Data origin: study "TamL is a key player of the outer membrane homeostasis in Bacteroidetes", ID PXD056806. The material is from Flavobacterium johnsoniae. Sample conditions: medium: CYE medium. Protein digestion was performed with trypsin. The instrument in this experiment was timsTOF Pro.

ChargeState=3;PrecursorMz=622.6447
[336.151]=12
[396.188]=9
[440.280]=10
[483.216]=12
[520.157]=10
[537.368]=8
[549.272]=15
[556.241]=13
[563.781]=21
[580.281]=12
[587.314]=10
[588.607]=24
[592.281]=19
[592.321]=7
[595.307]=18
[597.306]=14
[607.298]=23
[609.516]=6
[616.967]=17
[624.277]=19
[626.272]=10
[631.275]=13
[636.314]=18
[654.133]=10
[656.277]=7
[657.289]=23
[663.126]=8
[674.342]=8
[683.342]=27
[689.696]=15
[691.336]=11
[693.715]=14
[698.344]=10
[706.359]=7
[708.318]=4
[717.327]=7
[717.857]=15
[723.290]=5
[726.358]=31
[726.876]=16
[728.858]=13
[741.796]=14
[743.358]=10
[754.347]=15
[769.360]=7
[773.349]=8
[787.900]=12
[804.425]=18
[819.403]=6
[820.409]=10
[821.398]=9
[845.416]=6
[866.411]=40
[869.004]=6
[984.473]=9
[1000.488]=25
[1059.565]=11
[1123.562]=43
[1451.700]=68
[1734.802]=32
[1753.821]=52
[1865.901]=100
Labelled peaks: y6 at 656.277, y7 at 769.360, y8 at 866.411, y10 at 1123.562, y12^2 at 683.342, y15^2 at 819.403, b7 at 743.358, b9 at 1000.488, b10^2 at 549.272, y6-64 at 592.281, y12-18^2 at 674.342, y13-18^2 at 717.857, y16-18 at 1734.802, b4-18 at 396.188, b5-18 at 483.216, b11-17^2 at 597.306, precursor-17^3 at 616.967, precursor at 1865.901
Suggested sequence: IDGQSEIKEPIGM[Oxidation]YGGR [high]
Mods: oxidation on M13; Chemical formula: C79H128N22O28S; Calculated mass: 1864.8989 Da; Mass error: +7.2 ppm; Bond coverage: 6 of 16; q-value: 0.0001; Taxon: Flavobacterium johnsoniae